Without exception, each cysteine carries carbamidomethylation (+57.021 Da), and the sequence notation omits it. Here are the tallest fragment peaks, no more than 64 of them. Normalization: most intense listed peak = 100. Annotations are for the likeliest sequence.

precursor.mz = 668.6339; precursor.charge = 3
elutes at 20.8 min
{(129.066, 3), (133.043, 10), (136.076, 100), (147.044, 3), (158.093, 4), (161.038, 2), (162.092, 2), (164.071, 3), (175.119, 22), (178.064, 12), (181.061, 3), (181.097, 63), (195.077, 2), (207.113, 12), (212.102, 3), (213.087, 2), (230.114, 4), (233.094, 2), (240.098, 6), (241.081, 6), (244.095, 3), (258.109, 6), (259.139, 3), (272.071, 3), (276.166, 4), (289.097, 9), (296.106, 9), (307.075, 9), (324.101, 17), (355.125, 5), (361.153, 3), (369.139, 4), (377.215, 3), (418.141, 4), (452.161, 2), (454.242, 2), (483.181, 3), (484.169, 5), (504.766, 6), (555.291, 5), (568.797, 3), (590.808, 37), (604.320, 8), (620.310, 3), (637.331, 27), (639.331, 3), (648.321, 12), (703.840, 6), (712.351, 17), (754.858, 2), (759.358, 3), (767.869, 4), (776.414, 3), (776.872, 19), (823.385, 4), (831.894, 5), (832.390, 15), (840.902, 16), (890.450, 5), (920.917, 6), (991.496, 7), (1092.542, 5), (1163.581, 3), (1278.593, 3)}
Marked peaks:
175.119 y1+
276.166 y2+
377.215 y3+
637.331 y5+
454.242 y7++
504.766 y8++
555.291 y9++
590.808 y10++
648.321 y11++
712.351 y12++
776.872 y13++
840.902 y14++
920.917 y15++
324.101 b2+
452.161 b3+
158.093 y1-NH3+
259.139 y2-NH3+
620.310 y5-NH3+
776.414 y6-NH3+
890.450 y7-NH3+
991.496 y8-NH3+
1092.542 y9-NH3+
1163.581 y10-NH3+
703.840 y12-NH3++
767.869 y13-H2O++
831.894 y14-H2O++
832.390 y14-NH3++
296.106 a2+
230.114 int(QE-CO)
240.098 int(QE-H2O)
244.095 int(QD)
258.109 int(QE)
289.097 int(CQ)
418.141 int(CQE)
133.043 imm. C(cam)
136.076 imm. Y
Top candidate: YCQEQDATTNRPYTTR
ID confidence: confident
Alternative assignments: none in contention
Bond coverage: 13 of 15; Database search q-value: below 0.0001; Protein match: Fructose-1,6-bisphosphatase class 1 (fbp, B4F298); Residues: 225-240; Protein's organism: Proteus mirabilis; Measured neutral mass: 2002.880 Da; Order taken from the database: N10-R11, P12-Y13

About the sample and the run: The study's record names Candida albicans and Proteus mirabilis HI4320. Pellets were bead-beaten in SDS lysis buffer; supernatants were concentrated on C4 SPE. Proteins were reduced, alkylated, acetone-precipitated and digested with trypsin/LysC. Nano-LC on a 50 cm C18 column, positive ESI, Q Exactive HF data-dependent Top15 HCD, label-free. Sample conditions: strain: HI4320; medium: KBM cell culture medium; treatment: none (unconditioned medium); time: 5 h. Protein digestion was performed with trypsin. Run on Q Exactive HF.